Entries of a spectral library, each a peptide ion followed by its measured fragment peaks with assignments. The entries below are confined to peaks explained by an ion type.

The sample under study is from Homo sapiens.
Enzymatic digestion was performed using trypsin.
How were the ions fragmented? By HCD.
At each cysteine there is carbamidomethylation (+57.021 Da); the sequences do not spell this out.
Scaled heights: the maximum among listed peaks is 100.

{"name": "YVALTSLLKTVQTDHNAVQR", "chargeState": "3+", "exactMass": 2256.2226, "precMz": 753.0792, "ms2": [[998.5507, 100, "y_18 2+ isotope"], [235.1433, 99, "a_2"], [263.1380, 64, "b_2"], [998.0514, 63, "y_18 2+"], [906.4896, 63, "y_16 2+ isotope"], [136.0753, 54, "imm Y"], [905.9902, 48, "y_16 2+"], [334.1750, 47, "b_3"], [666.0369, 36, "y_18 3+ isotope"], [963.0341, 33, "y_17 2+ isotope"], [855.4662, 29, "y_15 2+"], [724.3847, 28, "y_6"], [962.5331, 21, "y_17 2+"], [1268.6323, 20, "y_11"], [698.8662, 19, "y_12 2+"], [755.9074, 19, "y_13 2+ isotope"], [665.7010, 19, "y_18 3+"], [989.5429, 16, "y_18-NH3 2+"], [755.4064, 16, "y_13 2+"], [1068.5095, 15, "y_9"], [940.4545, 13, "y_8"], [811.9519, 10, "y_14 2+"], [175.1186, 10, "y_1"], [587.3219, 10, "y_5"], [642.3563, 10, "y_17 3+ isotope"], [1167.5814, 10, "y_10"], [897.4824, 9, "y_16-NH3 2+"], [839.4130, 9, "y_7"], [362.6950, 8, "y_6 2+"], [989.0483, 8, "y_18-H2O 2+"], [747.4031, 8, "p-NH3 3+"], [1396.7236, 8, "y_12"], [634.8159, 7, "y_11 2+"], [302.1710, 6, "internal LTS"], [284.1598, 6, "internal LTS-H2O"], [473.2839, 6, "y_4"], [402.2426, 6, "y_3"], [690.3577, 6, "y_12-NH3 2+"], [642.0277, 5, "y_17 3+"], [486.2928, 5, "b_9-H2O 2+"], [846.9561, 5, "y_15-NH3 2+"], [185.1282, 5, "internal AL"], [215.1385, 5, "internal LT"], [157.1330, 5, "internal AL-CO"], [1051.4894, 5, "y_9-NH3"]]}
Posterior probability: 99%

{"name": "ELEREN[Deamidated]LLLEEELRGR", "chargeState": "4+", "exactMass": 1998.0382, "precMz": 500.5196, "ms2": [[557.8137, 100, "y_9 2+"], [444.7303, 48, "y_7 2+"], [754.3359, 45, "b_6-H2O"], [867.4195, 36, "b_7-H2O"], [586.3081, 31, "y_14 3+"], [201.1234, 26, "internal N[Deamidated]L-CO"], [102.0552, 25, "a_1"], [215.1390, 19, "a_2"], [614.3587, 18, "y_10 2+"], [510.2643, 11, "b_4-H2O"], [380.2096, 11, "y_6 2+"], [199.1796, 10, "internal LL-CO"], [251.1663, 9, "y_4 2+"], [401.1752, 9, "internal REN[Deamidated]"], [624.0026, 9, "y_15 3+"], [229.1191, 7, "internal N[Deamidated]L"], [225.1237, 7, "b_2-H2O"], [543.2988, 7, "y_13 3+"], [530.2238, 7, "internal EREN[Deamidated]"], [243.1354, 7, "b_2"], [435.7270, 7, "y_7-H2O 2+"], [354.1649, 6, "b_3-H2O"], [175.1187, 6, "y_1"], [227.1756, 6, "internal LL"], [980.5040, 6, "b_8-H2O"], [639.3085, 6, "b_5-H2O"], [315.6876, 5, "y_5 2+"], [885.4401, 5, "b_7"], [334.5167, 5, "y_8 3+"]]}
Posterior probability: 99%